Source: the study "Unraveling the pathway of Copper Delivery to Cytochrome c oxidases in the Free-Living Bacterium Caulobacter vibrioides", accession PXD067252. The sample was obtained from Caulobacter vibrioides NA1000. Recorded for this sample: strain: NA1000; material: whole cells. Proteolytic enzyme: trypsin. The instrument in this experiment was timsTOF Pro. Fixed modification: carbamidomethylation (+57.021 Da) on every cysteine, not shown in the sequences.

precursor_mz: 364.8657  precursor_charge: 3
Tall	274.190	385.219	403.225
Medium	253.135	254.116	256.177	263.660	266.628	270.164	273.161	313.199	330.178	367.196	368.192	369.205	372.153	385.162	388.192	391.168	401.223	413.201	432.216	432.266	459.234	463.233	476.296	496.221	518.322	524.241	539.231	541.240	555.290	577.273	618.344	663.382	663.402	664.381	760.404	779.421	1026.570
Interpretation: WKDFLEVR, 0.95
Elemental formula: C52H77N13O13; Monoisotopic mass: 1091.5764 Da; Explained intensity: 37%; Cleavages seen: 4 of 7; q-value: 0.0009; Protein match: FAD-linked oxidoreductase (CCNA_01277, A0A0H3C651); Position in protein: 440-447; Precursor neutral mass: 1091.575 Da; Residues the ladder does not order: W1-D3, V7-R8
Annotated peaks: y2 274.190, y3 403.225, y5 663.382, b4 577.273, y2-H2O 256.177, y3-H2O 385.219, y6-H2O 760.404